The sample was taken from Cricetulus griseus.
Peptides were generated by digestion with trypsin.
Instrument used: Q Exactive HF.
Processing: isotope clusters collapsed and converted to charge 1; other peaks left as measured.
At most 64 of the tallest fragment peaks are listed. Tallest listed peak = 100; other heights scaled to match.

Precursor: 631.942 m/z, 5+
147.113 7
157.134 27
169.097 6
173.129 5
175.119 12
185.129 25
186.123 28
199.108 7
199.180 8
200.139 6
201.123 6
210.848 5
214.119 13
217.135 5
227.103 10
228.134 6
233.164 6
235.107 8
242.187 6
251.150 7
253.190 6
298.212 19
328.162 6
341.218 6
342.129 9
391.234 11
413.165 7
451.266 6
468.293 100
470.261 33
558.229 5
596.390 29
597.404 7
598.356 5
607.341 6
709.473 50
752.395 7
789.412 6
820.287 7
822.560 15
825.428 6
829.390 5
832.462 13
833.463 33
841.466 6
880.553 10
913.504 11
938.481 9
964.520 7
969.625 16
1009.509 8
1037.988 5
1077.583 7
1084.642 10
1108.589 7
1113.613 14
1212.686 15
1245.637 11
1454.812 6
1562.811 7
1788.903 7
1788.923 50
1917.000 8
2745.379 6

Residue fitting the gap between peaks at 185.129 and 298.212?
Between the peaks lies a gap of 113.083, matching leucine or isoleucine (L/I), for which the residue mass is 113.084.

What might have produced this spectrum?
IAILHENFTTVKPEDAYEDFIIKPPVR 0.99

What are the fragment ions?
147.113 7 n/a
157.134 27 a2
169.097 6 n/a
173.129 5 int. TV-CO
175.119 12 y1
185.129 25 b2
186.123 28 y3^2+
199.108 7 int. PE-CO
199.180 8 n/a
200.139 6 n/a
201.123 6 int. TV
210.848 5 n/a
214.119 13 n/a
217.135 5 n/a
227.103 10 int. PE
228.134 6 n/a
233.164 6 n/a
235.107 8 int. AY
242.187 6 int. IK
251.150 7 int. LH
253.190 6 n/a
298.212 19 b3
328.162 6 n/a
341.218 6 n/a
342.129 9 int. PED
391.234 11 n/a
413.165 7 int. PEDA
451.266 6 y4-NH3
468.293 100 y4
470.261 33 n/a
558.229 5 n/a
596.390 29 y5
597.404 7 n/a
598.356 5 y10-H2O^2+
607.341 6 y10^2+
709.473 50 y6
752.395 7 n/a
789.412 6 n/a
820.287 7 n/a
822.560 15 y7
825.428 6 n/a
829.390 5 n/a
832.462 13 n/a
833.463 33 n/a
841.466 6 n/a
880.553 10 n/a
913.504 11 n/a
938.481 9 n/a
964.520 7 n/a
969.625 16 y8
1009.509 8 n/a
1037.988 5 n/a
1077.583 7 n/a
1084.642 10 y9
1108.589 7 n/a
1113.613 14 n/a
1212.686 15 n/a
1245.637 11 n/a
1454.812 6 n/a
1562.811 7 y13
1788.903 7 n/a
1788.923 50 y15
1917.000 8 y16
2745.379 6 y23